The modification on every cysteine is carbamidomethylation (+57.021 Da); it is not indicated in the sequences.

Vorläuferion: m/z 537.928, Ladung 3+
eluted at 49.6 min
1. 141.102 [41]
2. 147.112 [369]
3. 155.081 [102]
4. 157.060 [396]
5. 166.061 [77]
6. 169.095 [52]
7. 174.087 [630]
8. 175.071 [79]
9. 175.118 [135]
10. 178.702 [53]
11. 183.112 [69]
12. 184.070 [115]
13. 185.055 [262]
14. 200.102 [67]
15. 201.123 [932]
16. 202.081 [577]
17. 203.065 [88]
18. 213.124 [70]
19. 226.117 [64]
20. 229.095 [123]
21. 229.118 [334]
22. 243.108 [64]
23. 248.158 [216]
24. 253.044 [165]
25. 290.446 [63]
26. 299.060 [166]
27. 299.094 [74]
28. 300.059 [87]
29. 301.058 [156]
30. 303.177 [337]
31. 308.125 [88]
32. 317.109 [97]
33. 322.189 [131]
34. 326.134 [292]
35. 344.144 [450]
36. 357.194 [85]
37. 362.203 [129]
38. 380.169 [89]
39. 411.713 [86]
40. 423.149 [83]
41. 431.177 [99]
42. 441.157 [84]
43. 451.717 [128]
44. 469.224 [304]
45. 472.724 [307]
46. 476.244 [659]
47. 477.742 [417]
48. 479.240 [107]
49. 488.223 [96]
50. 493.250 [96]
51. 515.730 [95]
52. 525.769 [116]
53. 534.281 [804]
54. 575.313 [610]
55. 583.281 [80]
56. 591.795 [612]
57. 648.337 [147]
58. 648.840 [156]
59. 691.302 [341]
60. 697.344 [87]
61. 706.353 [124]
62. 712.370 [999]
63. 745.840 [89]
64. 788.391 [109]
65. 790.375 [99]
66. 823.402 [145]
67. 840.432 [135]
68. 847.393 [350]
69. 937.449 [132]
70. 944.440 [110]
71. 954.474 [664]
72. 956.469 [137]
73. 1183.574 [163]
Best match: NSDLDINQHVNNTK
Posterior probability: 99%
Alternatives: -
Mods: none; Elemental formula: C65H106N22O26; Backbone bonds with an ion: 12 of 13; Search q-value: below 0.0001
Matched peaks: [(147.112, "y1"), (174.087, "a2"), (175.071, "int SD-28"), (184.070, "b2-18"), (185.055, "b2-17"), (201.123, "int DL-28"), (202.081, "b2"), (203.065, "int SD"), (229.118, "int DL"), (243.108, "int NQ"), (248.158, "y2"), (299.094, "b3-18"), (317.109, "b3"), (344.144, "int DLD"), (362.203, "y3"), (380.169, "int NQH"), (411.713, "y7-18^2+"), (431.177, "int SDLD"), (469.224, "y8-17^2+"), (476.244, "y4"), (477.742, "y8^2+"), (493.250, "int INQH"), (525.769, "y9-17^2+"), (534.281, "y9^2+"), (575.313, "y5"), (583.281, "y10-17^2+"), (591.795, "y10^2+"), (648.337, "y11^2+"), (648.840, "y11^2+ isotope"), (697.344, "y12-17^2+"), (712.370, "y6"), (823.402, "y7-17"), (840.432, "y7"), (937.449, "y8-17"), (954.474, "y8")]

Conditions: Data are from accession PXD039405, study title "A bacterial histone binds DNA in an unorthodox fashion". Sample details: organism: Bdellovibrio bacteriovorus; material: cells; extract: whole cell extract; method: Q Exactive, HCD, 120 min gradient. Protease used: trypsin. The spectra were recorded with HCD fragmentation.